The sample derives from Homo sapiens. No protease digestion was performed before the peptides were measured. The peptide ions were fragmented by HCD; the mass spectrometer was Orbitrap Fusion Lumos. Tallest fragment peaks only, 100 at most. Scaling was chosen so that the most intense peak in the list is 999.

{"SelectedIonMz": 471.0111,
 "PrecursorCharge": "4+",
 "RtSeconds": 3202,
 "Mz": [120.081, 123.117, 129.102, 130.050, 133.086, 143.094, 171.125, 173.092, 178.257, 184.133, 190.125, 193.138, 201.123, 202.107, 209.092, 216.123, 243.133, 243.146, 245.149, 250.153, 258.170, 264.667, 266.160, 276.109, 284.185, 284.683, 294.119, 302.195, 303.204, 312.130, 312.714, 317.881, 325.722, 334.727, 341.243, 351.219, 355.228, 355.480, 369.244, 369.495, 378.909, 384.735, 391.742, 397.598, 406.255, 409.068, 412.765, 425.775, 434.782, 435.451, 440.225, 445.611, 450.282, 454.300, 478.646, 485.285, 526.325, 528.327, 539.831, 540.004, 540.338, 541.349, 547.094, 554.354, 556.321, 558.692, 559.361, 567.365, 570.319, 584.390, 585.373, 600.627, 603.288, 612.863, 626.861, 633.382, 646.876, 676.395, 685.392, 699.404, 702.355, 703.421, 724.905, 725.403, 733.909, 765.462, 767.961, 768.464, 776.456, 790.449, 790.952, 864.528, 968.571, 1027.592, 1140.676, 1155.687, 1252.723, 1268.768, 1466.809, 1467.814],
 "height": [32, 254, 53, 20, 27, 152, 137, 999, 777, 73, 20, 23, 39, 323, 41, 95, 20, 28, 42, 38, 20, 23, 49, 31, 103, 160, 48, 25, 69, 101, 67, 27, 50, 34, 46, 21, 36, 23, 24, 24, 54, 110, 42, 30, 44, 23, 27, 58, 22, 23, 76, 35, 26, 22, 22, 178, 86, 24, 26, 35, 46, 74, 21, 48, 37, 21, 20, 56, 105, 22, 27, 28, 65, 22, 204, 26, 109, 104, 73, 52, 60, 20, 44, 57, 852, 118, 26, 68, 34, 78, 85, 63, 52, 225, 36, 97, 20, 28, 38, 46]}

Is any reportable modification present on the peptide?
None to report.

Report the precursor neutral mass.
It comes to 1880.015 Da, via (m/z − 1.00728) × 4.

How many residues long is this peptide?
Residues: 17.

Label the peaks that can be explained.
173.092 y2
312.130 b3
440.225 b4
603.288 b5
702.355 b6
570.319 b10 2+
1252.723 b11
626.861 b11 2+
676.395 b12 2+
1466.809 b13
733.909 b13 2+
790.449 b14 2+
294.119 b3-H2O
724.905 b13-H2O 2+
725.403 b13-H2O 2+ isotope
790.952 b14 2+ isotope
1467.814 b13 isotope

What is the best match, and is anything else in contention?
1. SSHKYVPRAILVDLEPG (99%)

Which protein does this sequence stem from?
Tubulin beta-3 chain (TUBB3, Q13509), residues 55 to 71.